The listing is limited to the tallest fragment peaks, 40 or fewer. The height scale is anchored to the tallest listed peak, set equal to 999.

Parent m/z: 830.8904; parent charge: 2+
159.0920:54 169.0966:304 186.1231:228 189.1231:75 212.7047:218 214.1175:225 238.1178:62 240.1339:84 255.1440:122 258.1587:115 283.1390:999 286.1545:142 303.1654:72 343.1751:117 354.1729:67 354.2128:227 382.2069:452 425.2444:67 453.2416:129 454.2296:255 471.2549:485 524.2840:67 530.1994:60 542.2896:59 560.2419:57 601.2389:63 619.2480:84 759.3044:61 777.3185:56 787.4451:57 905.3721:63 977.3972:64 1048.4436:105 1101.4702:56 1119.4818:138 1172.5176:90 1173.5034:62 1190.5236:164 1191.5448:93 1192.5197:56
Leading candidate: VWGASASGM(+15.99)GGAAAPANVA, probability 90%
Intensity explained: 63%; Cleavages seen: 7 of 18; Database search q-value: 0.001; Protein: EF-hand domain-containing protein (CHLRE_06g306700v5, A0A2K3DRD3); Position in protein: 239-257; Species: Chlamydomonas reinhardtii; Observed mass: 1659.766 Da; Stretches of unproven order: V1-W2, A4-A12, P15-A16, V18-A19
Assigned peaks: 159.0920 = W immonium, 189.1231 = y2, 214.1175 = AAA internal, 240.1339 = AAP internal, 258.1587 = a2, 283.1390 = PAN internal, 286.1545 = b2, 303.1654 = y3, 343.1751 = b3, 354.1729 = APAN internal, 382.2069 = PANV internal, 454.2296 = y5-NH3, 471.2549 = y5, 542.2896 = y6, 1048.4436 = b12, 1101.4702 = b13-H2O, 1119.4818 = b13, 1172.5176 = b14-H2O, 1190.5236 = b14

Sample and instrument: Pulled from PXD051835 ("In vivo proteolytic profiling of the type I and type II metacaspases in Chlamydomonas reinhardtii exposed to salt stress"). The sample was prepared from Chlamydomonas reinhardtii. Sample details: material: cells; extract: N-terminal peptides enriched by strong cation exchange; mix: wild type (light label) and metacaspase mutant (heavy label). Protein cleavage by trypsin. Mass spectrometer: Q Exactive HF. Fragmentation method: HCD.